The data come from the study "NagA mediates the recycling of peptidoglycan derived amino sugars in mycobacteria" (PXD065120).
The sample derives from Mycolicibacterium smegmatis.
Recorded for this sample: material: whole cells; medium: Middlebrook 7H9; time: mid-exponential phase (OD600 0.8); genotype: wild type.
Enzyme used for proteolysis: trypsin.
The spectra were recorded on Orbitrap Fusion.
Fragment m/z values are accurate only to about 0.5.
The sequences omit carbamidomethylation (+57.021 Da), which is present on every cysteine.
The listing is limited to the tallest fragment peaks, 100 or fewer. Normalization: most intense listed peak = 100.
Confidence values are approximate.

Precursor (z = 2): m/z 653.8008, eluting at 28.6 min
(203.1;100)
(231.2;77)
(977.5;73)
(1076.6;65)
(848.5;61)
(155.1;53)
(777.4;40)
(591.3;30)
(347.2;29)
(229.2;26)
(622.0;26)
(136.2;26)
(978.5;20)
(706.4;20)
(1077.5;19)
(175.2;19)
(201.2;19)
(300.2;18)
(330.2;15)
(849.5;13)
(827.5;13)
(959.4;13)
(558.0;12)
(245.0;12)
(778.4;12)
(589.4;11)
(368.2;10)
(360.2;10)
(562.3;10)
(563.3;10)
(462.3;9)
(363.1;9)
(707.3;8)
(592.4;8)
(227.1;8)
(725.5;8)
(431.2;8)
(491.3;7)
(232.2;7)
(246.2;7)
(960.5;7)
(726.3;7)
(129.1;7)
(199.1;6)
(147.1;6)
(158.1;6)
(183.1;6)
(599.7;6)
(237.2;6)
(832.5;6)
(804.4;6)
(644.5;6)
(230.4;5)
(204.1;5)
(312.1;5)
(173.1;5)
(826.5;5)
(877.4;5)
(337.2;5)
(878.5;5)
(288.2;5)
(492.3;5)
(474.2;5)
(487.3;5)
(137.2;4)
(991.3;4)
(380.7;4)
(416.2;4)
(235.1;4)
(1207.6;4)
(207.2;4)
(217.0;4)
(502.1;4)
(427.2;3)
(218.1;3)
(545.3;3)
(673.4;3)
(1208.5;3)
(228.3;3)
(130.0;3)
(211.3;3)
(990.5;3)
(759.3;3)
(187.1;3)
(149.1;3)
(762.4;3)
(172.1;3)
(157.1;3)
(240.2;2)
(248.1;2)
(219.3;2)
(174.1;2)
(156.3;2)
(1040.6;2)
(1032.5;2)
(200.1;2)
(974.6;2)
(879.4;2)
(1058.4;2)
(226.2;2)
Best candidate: VMVEAADEDTAR
How sure: 99%
Lower-ranked matches: none
Calculated mass: 1305.5871 Da; Share of listed intensity explained: 59%; Bonds covered: 11 of 11; From protein: Phosphoglucosamine mutase (glmM, A0QSQ1); Residues: 428-439; Protein's organism: Mycolicibacterium smegmatis; Order not fixed by the main ion series: none
Identified fragments:
158.1 → y1-17
175.2 → y1
203.1 → a2
229.2 → y2-17
231.2 → b2
246.2 → y2
330.2 → b3
347.2 → y3
462.3 → y4
591.3 → y5
592.4 → y5 iso1
706.4 → y6
707.3 → y6 iso1
759.3 → y7-18
777.4 → y7
778.4 → y7 iso1
827.5 → b8-18
848.5 → y8
849.5 → y8 iso1
959.4 → y9-18
977.5 → y9
978.5 → y9 iso1
1076.6 → y10
1077.5 → y10 iso1
1207.6 → y11
1208.5 → y11 iso1